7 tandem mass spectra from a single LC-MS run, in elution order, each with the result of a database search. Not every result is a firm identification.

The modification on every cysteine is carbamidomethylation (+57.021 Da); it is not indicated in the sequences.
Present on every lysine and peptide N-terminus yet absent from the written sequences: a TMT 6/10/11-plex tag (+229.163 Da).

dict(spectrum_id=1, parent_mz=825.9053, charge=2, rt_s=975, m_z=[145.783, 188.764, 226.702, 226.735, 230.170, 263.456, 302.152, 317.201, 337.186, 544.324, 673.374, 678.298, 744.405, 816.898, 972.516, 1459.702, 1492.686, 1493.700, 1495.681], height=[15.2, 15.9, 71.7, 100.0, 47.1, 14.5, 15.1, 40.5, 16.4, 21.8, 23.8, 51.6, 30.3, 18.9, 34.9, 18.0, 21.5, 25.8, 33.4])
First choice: SVQEALDQACSGR selected as M+1
Reliability: 0.90
Mods: only the fixed ones | Calculated mass: 1648.8042 Da
Identified fragments: 678.298 y6; 230.170 cleaved tag; 317.201 b1; 972.516 b7; 744.405 b5; 673.374 b4; 544.324 b3; 816.898 prec-NH3 2+

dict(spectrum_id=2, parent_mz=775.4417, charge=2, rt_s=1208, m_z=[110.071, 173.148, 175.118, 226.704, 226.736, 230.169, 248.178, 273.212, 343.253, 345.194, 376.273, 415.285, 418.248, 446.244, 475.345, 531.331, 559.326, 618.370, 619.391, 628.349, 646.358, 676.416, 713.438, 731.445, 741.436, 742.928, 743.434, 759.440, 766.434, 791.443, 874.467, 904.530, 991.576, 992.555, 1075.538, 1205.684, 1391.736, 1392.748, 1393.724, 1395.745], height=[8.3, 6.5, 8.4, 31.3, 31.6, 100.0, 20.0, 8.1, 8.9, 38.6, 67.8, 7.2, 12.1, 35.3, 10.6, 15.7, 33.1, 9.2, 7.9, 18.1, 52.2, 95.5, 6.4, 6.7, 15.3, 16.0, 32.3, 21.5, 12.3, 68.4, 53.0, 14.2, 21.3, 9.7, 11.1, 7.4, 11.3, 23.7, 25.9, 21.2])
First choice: DTISIN[+0.9840]GGSVK
Reliability: 0.99
Mods: deamidation on N6 | Calculated mass: 1548.8765 Da
Identified fragments: 230.169 cleaved tag; 676.416 y5; 791.443 y6; 376.273 y1; 874.467 b6; 646.358 b4; 345.194 b1; 446.244 b2; 559.326 b3; 759.440 b5; 628.349 b4-H2O; 531.331 a3; 741.436 b5-H2O; 904.530 y7; 766.434 prec-H2O 2+; 418.248 a2; 1075.538 b9; 475.345 y2; 618.370 a4; 619.391 y4; 1205.684 y10; 731.445 a5

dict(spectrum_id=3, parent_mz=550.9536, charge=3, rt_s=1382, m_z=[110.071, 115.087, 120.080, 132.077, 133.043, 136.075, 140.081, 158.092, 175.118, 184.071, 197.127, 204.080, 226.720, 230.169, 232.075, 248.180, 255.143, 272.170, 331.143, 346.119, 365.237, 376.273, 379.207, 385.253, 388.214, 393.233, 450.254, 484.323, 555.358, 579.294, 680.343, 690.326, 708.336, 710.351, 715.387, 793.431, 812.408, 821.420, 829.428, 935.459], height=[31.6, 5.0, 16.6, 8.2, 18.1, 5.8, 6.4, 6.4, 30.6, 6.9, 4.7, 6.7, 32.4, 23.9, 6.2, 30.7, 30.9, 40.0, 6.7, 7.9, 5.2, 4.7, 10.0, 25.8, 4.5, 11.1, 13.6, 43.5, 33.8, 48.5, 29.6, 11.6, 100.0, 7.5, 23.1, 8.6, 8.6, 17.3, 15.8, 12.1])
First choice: YGEEINCAVIPR selected as M+1
Reliability: 0.99
Mods: only the fixed ones | Calculated mass: 1648.8446 Da
Identified fragments: 708.336 b4; 579.294 b3; 484.323 y4; 272.170 y2; 555.358 y5; 255.143 y2-NH3; 175.118 y1; 680.343 a4; 385.253 y3; 230.169 cleaved tag; 715.387 y6; 133.043 imm(C(cam)); 821.420 b5; 829.428 y7; 450.254 b2; 935.459 b6; 690.326 b4-H2O; 393.233 b1; 793.431 a5; 812.408 y7-NH3; 346.119 NCA internal; 204.080 CA-CO internal; 331.143 CAV internal; 158.092 y1-NH3; 232.075 CA internal; 136.075 imm(Y); 365.237 a1

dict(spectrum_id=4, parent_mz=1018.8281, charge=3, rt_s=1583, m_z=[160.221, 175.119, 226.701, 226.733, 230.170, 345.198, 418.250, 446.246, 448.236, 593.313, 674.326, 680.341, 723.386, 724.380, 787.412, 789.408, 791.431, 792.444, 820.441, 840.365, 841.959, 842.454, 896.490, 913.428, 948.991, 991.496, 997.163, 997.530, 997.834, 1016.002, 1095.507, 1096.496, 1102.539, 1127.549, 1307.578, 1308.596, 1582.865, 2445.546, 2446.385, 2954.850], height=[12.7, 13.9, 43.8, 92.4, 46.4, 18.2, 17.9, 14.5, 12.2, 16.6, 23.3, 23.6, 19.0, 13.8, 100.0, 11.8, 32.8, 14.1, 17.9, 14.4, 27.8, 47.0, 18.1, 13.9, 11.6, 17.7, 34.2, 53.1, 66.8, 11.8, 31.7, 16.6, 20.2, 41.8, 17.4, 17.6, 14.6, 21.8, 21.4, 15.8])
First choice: DTFSCTM[+15.9949]APDTPKPQDLPEICR selected as M+1
Reliability: 0.98
Mods: oxidation on M7 | Calculated mass: 3052.4710 Da
Identified fragments: 787.412 y6; 842.454 y12 2+ isotope; 230.170 cleaved tag; 1127.549 y9; 997.163 prec-CH4SO 3+; 791.431 y11 2+; 1095.507 b8-CH4SO; 841.959 y12 2+; 680.341 b4; 674.326 y5; 345.198 b1; 418.250 a2; 1308.596 b10-CH4SO isotope; 1307.578 b10-CH4SO; 593.313 b3; 1096.496 b8-CH4SO isotope; 446.246 b2; 840.365 b5; 175.119 y1; 448.236 y3

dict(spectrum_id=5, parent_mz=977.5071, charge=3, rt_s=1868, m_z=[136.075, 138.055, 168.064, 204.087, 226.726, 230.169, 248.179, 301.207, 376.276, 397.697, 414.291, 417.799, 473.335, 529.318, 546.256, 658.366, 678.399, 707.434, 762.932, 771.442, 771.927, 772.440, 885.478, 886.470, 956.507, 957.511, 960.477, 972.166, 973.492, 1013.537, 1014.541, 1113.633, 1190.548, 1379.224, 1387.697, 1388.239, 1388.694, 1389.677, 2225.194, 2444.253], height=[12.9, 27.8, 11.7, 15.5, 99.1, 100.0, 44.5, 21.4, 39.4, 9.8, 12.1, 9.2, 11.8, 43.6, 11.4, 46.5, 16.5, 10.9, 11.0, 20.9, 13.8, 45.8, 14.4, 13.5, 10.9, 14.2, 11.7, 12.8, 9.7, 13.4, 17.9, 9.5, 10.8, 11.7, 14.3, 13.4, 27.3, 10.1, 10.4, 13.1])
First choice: ALDEIN[+0.9840]AGVCDGMTYEEVKK
Reliability: 0.80
Could also be: ALDEINAGVCDGMTYEEVKK selected as M+1 (prob. 0.15)
Identified fragments under the best match: 230.169 cleaved tag; 658.366 b4; 529.318 b3; 376.276 y1; 301.207 b1; 771.442 b5; 1014.541 b8; 957.511 b7; 771.927 y9 2+; 886.470 b6; 136.075 imm(Y); 414.291 b2; 762.932 y9-H2O 2+

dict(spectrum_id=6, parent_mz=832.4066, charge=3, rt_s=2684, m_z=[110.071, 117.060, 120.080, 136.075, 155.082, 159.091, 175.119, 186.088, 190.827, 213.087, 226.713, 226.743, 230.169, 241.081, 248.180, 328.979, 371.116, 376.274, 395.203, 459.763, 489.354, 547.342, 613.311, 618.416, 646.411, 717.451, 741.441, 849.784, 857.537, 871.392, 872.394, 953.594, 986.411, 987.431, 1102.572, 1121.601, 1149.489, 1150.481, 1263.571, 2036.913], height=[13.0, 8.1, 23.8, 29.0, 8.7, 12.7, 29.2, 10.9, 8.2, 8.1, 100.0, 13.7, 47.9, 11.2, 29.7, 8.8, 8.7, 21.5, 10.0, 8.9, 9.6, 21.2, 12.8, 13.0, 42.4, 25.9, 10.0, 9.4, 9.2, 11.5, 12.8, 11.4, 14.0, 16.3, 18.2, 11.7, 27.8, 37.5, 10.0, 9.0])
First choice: FLGVANSDSLLYDEEFAGYR
Reliability: 0.90
Mods: only the fixed ones | Calculated mass: 2494.2219 Da | Termini: one end was not made by the enzyme
Identified fragments: 230.169 cleaved tag; 646.411 b4; 1150.481 y9 isotope; 175.119 y1; 136.075 imm(Y); 1149.489 y9; 717.451 b5; 120.080 imm(F); 547.342 b3; 1102.572 b9-H2O; 986.411 y8; 618.416 a4; 872.394 y7 isotope; 613.311 y5; 871.392 y7; 395.203 y3

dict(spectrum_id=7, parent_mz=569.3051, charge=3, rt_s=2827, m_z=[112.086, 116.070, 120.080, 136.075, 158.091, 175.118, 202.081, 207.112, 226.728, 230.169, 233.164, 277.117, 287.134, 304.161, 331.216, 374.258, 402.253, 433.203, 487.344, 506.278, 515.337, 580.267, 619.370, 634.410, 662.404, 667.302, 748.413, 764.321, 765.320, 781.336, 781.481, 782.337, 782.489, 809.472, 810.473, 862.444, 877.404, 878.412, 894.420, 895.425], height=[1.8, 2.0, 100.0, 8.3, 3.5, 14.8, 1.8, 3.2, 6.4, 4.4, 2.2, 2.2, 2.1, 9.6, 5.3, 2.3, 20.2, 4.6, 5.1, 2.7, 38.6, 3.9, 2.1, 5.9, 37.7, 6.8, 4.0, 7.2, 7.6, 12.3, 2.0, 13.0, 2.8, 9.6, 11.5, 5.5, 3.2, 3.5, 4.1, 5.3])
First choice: TALFFLNSFEER selected as M+3
Reliability: 0.99
Mods: only the fixed ones | Calculated mass: 1701.8929 Da
Identified fragments: 120.080 imm(F); 515.337 b3; 662.404 b4; 402.253 b2; 175.118 y1; 782.337 y6 isotope; 781.336 y6; 810.473 b5 isotope; 304.161 y2; 809.472 b5; 765.320 y6-NH3 isotope; 764.321 y6-NH3; 667.302 y5; 634.410 a4; 331.216 b1; 895.425 y7 isotope; 487.344 a3; 433.203 y3; 230.169 cleaved tag; 894.420 y7; 580.267 y4; 158.091 y1-NH3; 878.412 y7-NH3 isotope; 877.404 y7-NH3; 782.489 a5 isotope; 374.258 a2; 277.117 FE internal; 287.134 y2-NH3; 781.481 a5; 202.081 NS internal; 112.086 imm(R-NH3)

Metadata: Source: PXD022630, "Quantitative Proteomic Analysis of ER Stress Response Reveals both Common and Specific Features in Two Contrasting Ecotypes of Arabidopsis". Species: Arabidopsis thaliana. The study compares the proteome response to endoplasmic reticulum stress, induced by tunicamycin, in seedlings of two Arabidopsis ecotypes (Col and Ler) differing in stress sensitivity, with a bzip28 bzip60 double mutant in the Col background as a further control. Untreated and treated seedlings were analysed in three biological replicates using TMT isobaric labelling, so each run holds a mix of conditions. The sample: material: whole seedlings. The proteins had been digested by trypsin. Instrument = Q Exactive; fragmentation = HCD.